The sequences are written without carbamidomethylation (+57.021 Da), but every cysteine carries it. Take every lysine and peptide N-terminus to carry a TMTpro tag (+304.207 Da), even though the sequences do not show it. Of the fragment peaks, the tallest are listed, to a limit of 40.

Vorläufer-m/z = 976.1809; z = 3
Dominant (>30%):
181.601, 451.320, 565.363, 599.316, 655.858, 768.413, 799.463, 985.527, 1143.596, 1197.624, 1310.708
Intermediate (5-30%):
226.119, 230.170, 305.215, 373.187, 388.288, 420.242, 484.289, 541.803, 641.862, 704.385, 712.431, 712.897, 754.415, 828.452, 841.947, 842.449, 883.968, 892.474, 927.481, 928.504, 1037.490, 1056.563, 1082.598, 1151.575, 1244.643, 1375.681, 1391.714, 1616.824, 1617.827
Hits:
#1 DKDDDLPQFTSAGESFNK (99%)
Mods: only the fixed ones
Precursor error: +1.1 ppm
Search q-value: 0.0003
Protein match: Cytosol aminopeptidase (Lap3, Q9CPY7)
Protein's organism: Mus musculus
Observed mass: 2925.521 Da
Assigned peaks: 451.320 -> y1; 565.363 -> y2; 712.431 -> y3; 799.463 -> y4; 928.504 -> y5; 985.527 -> y6; 1056.563 -> y7; 1143.596 -> y8; 1244.643 -> y9; 1391.714 -> y10; 1616.824 -> y12; 420.242 -> b1; 484.289 -> b3++; 1082.598 -> b4; 541.803 -> b4++; 1197.624 -> b5; 599.316 -> b5++; 1310.708 -> b6; 655.858 -> b6++; 704.385 -> b7++; 768.413 -> b8++; 841.947 -> b9++; 892.474 -> b10++; 927.481 -> b11-NH3++; 226.119 -> PQ internal; 373.187 -> PQF internal; 305.215 -> cleaved tag; 842.449 -> b9++ isotope; 1617.827 -> y12 isotope

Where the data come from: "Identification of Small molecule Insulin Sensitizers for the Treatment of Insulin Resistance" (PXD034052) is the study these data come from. Taxon: Mus musculus. Sample details: multiplex: pooled TMTpro-16plex channels of mixed experimental conditions. Enzyme used for proteolysis: trypsin. Data were collected with HCD fragmentation on Orbitrap Eclipse.